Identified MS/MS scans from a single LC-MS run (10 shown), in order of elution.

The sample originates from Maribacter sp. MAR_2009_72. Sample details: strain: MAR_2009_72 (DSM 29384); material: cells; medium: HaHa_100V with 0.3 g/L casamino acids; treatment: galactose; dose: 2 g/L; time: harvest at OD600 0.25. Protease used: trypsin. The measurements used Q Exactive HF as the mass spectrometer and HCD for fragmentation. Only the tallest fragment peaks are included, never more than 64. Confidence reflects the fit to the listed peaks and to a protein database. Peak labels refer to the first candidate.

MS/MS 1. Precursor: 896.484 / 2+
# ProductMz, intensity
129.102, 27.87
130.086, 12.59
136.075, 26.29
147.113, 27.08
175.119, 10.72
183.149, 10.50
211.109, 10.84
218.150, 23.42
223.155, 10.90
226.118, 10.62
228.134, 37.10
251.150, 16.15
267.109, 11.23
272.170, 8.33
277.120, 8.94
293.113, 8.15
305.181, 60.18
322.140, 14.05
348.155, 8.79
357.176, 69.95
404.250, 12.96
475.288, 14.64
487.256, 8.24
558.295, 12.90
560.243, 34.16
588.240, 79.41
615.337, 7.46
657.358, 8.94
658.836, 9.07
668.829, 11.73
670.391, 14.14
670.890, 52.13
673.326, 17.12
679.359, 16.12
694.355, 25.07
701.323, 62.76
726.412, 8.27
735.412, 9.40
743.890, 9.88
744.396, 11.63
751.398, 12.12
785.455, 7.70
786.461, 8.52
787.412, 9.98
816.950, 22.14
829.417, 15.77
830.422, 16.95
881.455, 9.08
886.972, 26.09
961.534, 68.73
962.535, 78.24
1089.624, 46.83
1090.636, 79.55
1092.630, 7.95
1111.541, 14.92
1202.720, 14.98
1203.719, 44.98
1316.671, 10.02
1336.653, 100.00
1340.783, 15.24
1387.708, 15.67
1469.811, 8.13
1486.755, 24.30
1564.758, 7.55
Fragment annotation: 147.113 y1 +K, 218.150 y2 +A, 305.181 y3 +S, 404.250 y4 +V, 475.288 y5 +A, 751.398 y7 +FE, 961.534 y9 +PI, 1089.624 y10 +K, 1202.720 y11 +I, 670.391 y12++ +H, 322.140 b3 +SAY, 588.240 b5 +EH, 701.323 b6 +I, 829.417 b7 +K, 129.102 y1-H2O, 130.086 y1-NH3, 560.243 a5, 673.326 a6, 886.972 p-NH3++, 348.155 FEA internal, 487.256 PIFE internal, 558.295 PIFEA internal, 657.358 PIFEAV internal, 136.075 imm Y, 670.890 y12++ iso1, 830.422 b7 iso1, 962.535 y9 iso1, 1090.636 y10 iso1, 1203.719 y11 iso1
Peptide call: SAYEHIKPIFEAVSAK picked at isotope +2
Posterior probability: 99%
Formula: C83H128N20O24
Bonds covered: 11 of 15

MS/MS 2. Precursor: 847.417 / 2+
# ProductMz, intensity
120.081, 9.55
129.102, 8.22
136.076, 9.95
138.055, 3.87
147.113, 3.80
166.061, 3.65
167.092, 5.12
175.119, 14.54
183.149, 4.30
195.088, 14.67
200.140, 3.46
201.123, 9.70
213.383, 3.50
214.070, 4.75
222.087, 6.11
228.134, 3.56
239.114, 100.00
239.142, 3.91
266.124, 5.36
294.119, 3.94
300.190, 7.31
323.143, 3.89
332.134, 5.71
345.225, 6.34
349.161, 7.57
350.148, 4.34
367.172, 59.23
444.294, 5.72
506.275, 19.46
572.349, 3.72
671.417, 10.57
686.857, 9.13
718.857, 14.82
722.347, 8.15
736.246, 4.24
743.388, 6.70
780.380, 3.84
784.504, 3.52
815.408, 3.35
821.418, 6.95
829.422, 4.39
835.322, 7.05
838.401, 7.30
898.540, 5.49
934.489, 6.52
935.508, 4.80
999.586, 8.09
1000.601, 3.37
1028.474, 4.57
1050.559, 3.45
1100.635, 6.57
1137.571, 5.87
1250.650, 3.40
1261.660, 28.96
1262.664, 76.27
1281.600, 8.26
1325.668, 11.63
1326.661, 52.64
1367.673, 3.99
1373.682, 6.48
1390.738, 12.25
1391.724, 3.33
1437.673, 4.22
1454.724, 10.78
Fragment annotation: 175.119 y1 +R, 506.275 y4 +MSL, 722.347 y6 +TD, 821.418 y7 +V, 1325.668 y11, 239.114 b2 +TH, 367.172 b3 +Q, 1261.660 y11-CH4SO, 349.161 b3-H2O, 350.148 b3-NH3, 120.081 imm F, 1262.664 y11-CH4SO iso1, 1326.661 y11 iso1
Peptide call: THQPFM[+15.9949]LVTDMSLR picked at isotope +2
Posterior probability: 99%
Formula: C73H118N20O22S2
Bonds covered: 6 of 13

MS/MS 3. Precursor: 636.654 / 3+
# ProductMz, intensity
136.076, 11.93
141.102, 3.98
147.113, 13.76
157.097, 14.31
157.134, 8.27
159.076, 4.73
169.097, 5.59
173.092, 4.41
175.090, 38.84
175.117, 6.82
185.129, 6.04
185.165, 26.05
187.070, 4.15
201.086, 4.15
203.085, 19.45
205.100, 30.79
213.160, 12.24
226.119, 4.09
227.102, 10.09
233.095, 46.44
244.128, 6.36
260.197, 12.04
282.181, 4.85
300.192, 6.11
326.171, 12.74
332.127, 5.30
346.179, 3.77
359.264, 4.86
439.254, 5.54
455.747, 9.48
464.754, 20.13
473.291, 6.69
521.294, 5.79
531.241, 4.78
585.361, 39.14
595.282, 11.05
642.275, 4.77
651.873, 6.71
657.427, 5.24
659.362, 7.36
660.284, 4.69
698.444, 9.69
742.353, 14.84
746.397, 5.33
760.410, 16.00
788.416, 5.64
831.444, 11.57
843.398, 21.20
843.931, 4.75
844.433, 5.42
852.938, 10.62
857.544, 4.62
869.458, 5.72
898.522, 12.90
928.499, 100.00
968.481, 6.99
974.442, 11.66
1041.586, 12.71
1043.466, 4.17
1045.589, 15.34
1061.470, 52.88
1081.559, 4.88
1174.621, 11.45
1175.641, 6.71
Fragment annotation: 147.113 y1 +K, 260.197 y2 +L, 359.264 y3 +V, 585.361 y5 +PE, 698.444 y6 +L, 788.416 y14++, 852.938 y15++ +E, 203.085 b2 +AM, 332.127 b3 +E, 843.931 y15-H2O++, 175.090 a2, 326.171 PEV internal, 439.254 LPEV internal, 844.433 y15-H2O++ iso1
Peptide call: AMEASEKEFGELPEVLK picked at isotope +1
Posterior probability: 90%
Formula: C84H135N19O29S
Bonds covered: 7 of 16

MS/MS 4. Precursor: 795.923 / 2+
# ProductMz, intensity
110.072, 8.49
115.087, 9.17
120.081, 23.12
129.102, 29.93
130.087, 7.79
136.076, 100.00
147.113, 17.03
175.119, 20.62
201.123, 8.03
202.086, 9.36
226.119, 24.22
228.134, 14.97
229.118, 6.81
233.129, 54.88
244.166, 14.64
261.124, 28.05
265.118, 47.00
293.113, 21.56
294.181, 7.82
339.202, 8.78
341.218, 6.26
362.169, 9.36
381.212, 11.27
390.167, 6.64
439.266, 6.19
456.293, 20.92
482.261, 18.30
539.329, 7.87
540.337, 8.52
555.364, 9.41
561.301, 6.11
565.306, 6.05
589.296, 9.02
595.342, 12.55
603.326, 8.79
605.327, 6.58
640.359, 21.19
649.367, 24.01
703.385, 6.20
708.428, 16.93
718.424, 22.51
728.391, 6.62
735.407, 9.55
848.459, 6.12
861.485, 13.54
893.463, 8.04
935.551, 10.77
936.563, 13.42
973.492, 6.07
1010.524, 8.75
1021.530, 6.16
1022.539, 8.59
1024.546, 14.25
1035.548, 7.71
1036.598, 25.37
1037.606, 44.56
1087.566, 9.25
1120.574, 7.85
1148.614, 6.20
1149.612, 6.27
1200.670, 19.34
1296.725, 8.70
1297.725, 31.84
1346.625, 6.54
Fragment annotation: 147.113 y1 +K, 294.181 y2 +F, 381.212 y3 +S, 482.261 y4 +T, 595.342 y5 +I, 708.428 y6 +L, 935.551 y8 +NI, 1036.598 y9 +T, 1296.725 y11 +PY, 293.113 b2 +YE, 390.167 b3 +P, 129.102 y1-H2O, 130.087 y1-NH3, 640.359 y11-NH3++, 265.118 a2, 362.169 a3, 341.218 NIL internal, 589.296 PYTNI internal, 120.081 imm F, 136.076 imm Y, 1037.606 y9 iso1, 1297.725 y11 iso1
Peptide call: YEPYTNILITSFK picked at isotope +2
Posterior probability: 99%
Formula: C76H113N15O22
Bonds covered: 10 of 12

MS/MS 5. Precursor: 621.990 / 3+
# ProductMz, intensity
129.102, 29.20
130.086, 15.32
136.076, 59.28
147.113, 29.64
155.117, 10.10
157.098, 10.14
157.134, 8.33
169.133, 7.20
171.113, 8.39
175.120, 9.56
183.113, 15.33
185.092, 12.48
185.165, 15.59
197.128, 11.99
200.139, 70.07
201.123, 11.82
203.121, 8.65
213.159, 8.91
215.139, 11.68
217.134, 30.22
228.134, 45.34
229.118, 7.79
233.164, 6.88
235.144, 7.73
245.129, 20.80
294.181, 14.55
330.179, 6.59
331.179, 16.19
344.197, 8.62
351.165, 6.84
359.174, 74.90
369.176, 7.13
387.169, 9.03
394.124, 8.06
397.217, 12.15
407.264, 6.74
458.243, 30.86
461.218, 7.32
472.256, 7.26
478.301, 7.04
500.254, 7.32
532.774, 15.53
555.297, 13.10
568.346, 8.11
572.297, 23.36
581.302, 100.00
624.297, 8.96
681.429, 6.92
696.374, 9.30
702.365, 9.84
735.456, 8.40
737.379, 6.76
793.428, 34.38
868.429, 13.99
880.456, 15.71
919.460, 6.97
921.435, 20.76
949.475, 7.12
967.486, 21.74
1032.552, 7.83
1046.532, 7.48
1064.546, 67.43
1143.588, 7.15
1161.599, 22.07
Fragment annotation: 147.113 y1 +K, 294.181 y2 +F, 407.264 y3 +L, 478.301 y4 +A, 696.374 y6 +SM, 793.428 y7 +P, 397.217 y7++, 880.456 y8 +S, 967.486 y9 +S, 1064.546 y10 +P, 532.774 y10++, 1161.599 y11 +P, 581.302 y11++, 228.134 b2 +NL, 359.174 b3 +M, 458.243 b4 +V, 555.297 b5 +P, 702.365 b6 +F, 129.102 y1-H2O, 130.086 y1-NH3, 949.475 y9-H2O, 1046.532 y10-H2O, 1143.588 y11-H2O, 572.297 y11-H2O++, 200.139 a2, 331.179 a3, 157.098 PS-CO internal, 169.133 VP-CO internal, 185.092 PS internal, 197.128 VP internal, 245.129 LM internal, 344.197 LMV internal, 369.176 PPSS internal, 387.169 PSMA internal, 500.254 PSMAL internal
Peptide call: NLMVPFPPSSPSMALFK picked at isotope +1
Posterior probability: 99%
Formula: C87H135N19O22S2
Bonds covered: 14 of 16

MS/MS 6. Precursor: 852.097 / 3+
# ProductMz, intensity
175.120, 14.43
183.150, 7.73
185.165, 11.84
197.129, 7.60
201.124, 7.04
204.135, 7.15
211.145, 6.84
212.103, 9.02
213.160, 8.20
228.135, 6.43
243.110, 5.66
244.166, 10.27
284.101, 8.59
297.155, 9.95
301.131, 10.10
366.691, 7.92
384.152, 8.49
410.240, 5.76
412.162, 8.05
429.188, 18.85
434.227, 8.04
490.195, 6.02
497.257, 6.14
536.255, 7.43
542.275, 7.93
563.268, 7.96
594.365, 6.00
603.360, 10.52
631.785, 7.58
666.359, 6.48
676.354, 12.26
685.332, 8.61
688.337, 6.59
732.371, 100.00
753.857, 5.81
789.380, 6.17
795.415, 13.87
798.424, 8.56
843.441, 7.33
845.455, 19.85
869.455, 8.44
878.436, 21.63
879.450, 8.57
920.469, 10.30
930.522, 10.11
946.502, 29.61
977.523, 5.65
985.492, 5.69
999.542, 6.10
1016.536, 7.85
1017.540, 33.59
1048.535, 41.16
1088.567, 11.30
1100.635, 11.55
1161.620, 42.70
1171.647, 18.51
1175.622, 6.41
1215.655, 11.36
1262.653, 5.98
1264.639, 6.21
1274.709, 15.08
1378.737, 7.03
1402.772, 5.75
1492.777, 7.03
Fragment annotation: 175.120 y1 +R, 536.255 y4 +TME, 732.371 y6 +PV, 366.691 y6++, 845.455 y7 +L, 946.502 y8 +T, 1017.540 y9 +A, 1088.567 y10 +A, 1175.622 y11 +S, 1262.653 y12 +S, 878.436 y17++, 685.332 b7, 798.424 b8 +L, 869.455 b9 +A, 1016.536 b10 +F, 999.542 y9-H2O, 297.155 PAQ internal, 410.240 PAQL internal, 594.365 PAQLLA internal
Peptide call: GMSPAQLLAFSTSSSAATLPVTMER picked at isotope +1
Posterior probability: 99%
Formula: C109H181N29O37S2
Bonds covered: 13 of 24

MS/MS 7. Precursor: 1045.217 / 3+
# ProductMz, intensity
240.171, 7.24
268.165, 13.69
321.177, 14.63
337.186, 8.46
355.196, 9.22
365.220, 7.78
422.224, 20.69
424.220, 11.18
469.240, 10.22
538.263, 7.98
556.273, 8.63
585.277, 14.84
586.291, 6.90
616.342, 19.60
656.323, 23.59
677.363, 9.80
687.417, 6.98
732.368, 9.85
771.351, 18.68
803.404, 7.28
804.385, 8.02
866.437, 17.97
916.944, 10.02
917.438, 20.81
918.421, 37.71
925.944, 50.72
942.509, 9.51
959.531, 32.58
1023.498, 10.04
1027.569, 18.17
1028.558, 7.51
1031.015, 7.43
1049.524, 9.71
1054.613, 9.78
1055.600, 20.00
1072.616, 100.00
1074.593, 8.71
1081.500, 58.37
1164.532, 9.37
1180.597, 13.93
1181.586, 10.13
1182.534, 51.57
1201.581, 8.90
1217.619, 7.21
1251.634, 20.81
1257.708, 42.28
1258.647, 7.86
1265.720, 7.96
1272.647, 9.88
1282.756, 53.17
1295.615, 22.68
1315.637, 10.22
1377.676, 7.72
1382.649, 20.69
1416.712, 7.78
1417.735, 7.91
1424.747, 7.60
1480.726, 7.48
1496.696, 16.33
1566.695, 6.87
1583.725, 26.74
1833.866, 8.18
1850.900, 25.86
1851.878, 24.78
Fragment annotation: 321.177 y3 +SSK, 422.224 y4 +T, 656.323 y6 +AY, 771.351 y7 +D, 918.421 y8 +F, 1182.534 y10 +TY, 1295.615 y11 +L, 1382.649 y12 +S, 1496.696 y13 +N, 1583.725 y14 +S, 1850.900 y17 +PGL, 925.944 y17++, 1031.015 y19++ +PL, 687.417 b7, 959.531 b10 +TNG, 1072.616 b11 +I, 1282.756 b13 +PL, 1164.532 y10-H2O, 1566.695 y14-NH3, 1833.866 y17-NH3, 916.944 y17-H2O++, 917.438 y17-NH3++, 942.509 b10-NH3, 1054.613 b11-H2O, 1055.600 b11-NH3, 1265.720 b13-NH3, 268.165 GIP internal, 355.196 PGLS internal, 365.220 PLPG internal, 469.240 PGLSN internal, 556.273 PGLSNS internal
Peptide call: KLVAFGATNGIPLPGLSNSLTYFDAYTSSK picked at isotope +1
Posterior probability: 99%
Formula: C144H222N34O44
Bonds covered: 14 of 29

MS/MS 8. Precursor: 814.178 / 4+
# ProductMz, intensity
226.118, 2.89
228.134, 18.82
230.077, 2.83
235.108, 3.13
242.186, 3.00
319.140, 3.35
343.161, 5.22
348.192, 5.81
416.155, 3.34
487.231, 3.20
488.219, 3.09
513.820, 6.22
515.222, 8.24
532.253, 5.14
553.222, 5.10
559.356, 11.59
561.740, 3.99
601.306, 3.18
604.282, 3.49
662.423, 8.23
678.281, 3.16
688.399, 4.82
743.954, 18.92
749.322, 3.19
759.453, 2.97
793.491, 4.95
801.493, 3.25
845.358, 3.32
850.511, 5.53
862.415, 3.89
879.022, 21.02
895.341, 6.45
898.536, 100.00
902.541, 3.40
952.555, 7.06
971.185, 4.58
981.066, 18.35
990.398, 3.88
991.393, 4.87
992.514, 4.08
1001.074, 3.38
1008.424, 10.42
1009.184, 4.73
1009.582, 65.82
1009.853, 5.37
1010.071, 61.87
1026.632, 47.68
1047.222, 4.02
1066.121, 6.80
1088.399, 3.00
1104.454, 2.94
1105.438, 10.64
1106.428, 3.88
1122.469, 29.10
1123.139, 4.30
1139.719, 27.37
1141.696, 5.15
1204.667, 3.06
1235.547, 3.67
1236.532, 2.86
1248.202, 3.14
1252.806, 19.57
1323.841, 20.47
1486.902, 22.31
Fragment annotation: 559.356 y5, 688.399 y6 +E, 801.493 y7 +L, 898.536 y8 +P, 1026.632 y9 +K, 513.820 y9++, 1139.719 y10 +I, 1252.806 y11 +L, 1323.841 y12 +A, 662.423 y12++, 1486.902 y13 +Y, 743.954 y13++, 793.491 y14++ +V, 850.511 y15++ +N, 879.022 y16++ +G, 952.555 y17++ +F, 981.066 y18++ +G, 1009.582 y19++ +G, 1066.121 y20++ +I, 1123.139 y21++ +N, 1204.667 y22++ +Y, 1248.202 y23++ +S, 1009.184 y28+++, 228.134 b2 +LN, 343.161 b3 +N[+0.9840], 845.358 b8, 1008.424 b9 +Y, 1122.469 b10 +N, 561.740 b10++, 1235.547 b11 +I, 1001.074 y19-NH3++, 991.393 b9-NH3, 1104.454 b10-H2O, 1105.438 b10-NH3, 553.222 b10-NH3++, 230.077 NN[+0.9840] internal, 235.108 YA internal, 242.186 IK internal, 319.140 FGN internal, 348.192 YAL internal
Peptide call: LNN[+0.9840]GDDKSYNIGGFGNVYALIKPLEGLTLR picked at isotope +1
Posterior probability: 90%
Formula: C146H230N38O46
Bonds covered: 21 of 29

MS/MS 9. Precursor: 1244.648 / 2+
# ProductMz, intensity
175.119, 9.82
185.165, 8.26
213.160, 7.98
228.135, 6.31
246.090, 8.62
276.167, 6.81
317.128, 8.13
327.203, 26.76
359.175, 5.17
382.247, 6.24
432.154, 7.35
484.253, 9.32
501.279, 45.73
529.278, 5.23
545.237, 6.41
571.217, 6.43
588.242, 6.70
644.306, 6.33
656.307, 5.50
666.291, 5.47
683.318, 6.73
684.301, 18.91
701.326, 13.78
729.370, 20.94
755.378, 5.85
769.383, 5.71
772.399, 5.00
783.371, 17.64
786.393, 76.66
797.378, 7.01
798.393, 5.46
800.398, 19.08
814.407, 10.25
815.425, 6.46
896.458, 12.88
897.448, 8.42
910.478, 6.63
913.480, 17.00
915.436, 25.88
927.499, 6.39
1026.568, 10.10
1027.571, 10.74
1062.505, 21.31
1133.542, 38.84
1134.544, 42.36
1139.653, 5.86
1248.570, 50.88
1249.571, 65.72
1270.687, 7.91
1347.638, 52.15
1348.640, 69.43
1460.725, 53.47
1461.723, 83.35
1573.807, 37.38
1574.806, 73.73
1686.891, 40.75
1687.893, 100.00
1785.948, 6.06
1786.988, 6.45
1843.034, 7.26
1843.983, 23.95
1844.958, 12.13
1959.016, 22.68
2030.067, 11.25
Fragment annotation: 175.119 y1 +R, 276.167 y2 +T, 501.279 y4 +PQ, 729.370 y6 +PM, 786.393 y7 +G, 915.436 y8 +E, 1062.505 y9 +F, 1133.542 y10 +A, 1248.570 y11 +D, 1347.638 y12 +V, 1460.725 y13 +L, 1573.807 y14 +L, 1686.891 y15 +L, 1785.948 y16 +V, 213.160 b2 +VL, 327.203 b3 +N, 529.278 b5 +MA, 644.306 b6 +D, 701.326 b7 +G, 800.398 b8 +V, 913.480 b9 +L, 1026.568 b10 +L, 1139.653 b11 +L, 484.253 y4-NH3, 683.318 b7-H2O, 684.301 b7-NH3, 783.371 b8-NH3, 896.458 b9-NH3, 185.165 a2, 772.399 a8, 228.135 LN internal, 246.090 NM internal, 317.128 NMA internal, 359.175 LNM internal, 432.154 NMAD internal, 1027.571 b10 iso1, 1134.544 y10 iso1, 1249.571 y11 iso1, 1348.640 y12 iso1, 1461.723 y13 iso1, 1574.806 y14 iso1, 1687.893 y15 iso1
Peptide call: VLNMADGVLLLVDAFEGPMPQTR picked at isotope +2
Posterior probability: 99%
Formula: C110H180N28O33S2
Bonds covered: 18 of 22

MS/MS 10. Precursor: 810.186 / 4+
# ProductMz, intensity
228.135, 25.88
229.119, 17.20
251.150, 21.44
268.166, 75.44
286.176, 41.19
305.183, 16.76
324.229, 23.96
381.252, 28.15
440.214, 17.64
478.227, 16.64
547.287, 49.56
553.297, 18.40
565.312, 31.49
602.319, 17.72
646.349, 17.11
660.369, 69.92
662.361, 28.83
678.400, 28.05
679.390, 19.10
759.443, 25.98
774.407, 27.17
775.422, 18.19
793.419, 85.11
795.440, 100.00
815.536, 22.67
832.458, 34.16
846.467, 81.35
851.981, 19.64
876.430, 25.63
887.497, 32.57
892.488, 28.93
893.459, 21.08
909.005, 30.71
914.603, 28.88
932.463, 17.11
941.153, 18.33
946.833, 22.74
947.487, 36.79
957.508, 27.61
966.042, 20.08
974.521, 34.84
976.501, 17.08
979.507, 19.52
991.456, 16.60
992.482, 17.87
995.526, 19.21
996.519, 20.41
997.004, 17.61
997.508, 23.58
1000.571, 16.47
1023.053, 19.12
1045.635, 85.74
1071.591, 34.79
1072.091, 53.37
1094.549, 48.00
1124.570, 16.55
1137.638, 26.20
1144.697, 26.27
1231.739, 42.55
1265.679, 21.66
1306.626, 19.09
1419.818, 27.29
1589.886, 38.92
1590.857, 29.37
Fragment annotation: 646.349 y6, 774.407 y7 +Q, 887.497 y8 +I, 1000.571 y9 +L, 1137.638 y10 +H, 1265.679 y11 +Q, 1589.886 y14 +PNI, 795.440 y14++, 851.981 y15++ +L, 909.005 y16++ +N, 1023.053 y18++ +DI, 1071.591 y19++ +P, 251.150 b2 +HL, 565.312 b5 +NSL, 678.400 b6 +I, 793.419 b7 +D, 892.488 b8 +V, 979.507 b9 +S, 1094.549 b10 +D, 1306.626 b12 +PD, 775.422 b7-H2O, 440.214 PDIN internal, 553.297 PDINL internal, 1072.091 y19++ iso1
Peptide call: HLNSLIDVSDPDINLPNIQHLIQSAEAIR picked at isotope +2
Posterior probability: 98%
Formula: C141H231N41O46
Bonds covered: 18 of 28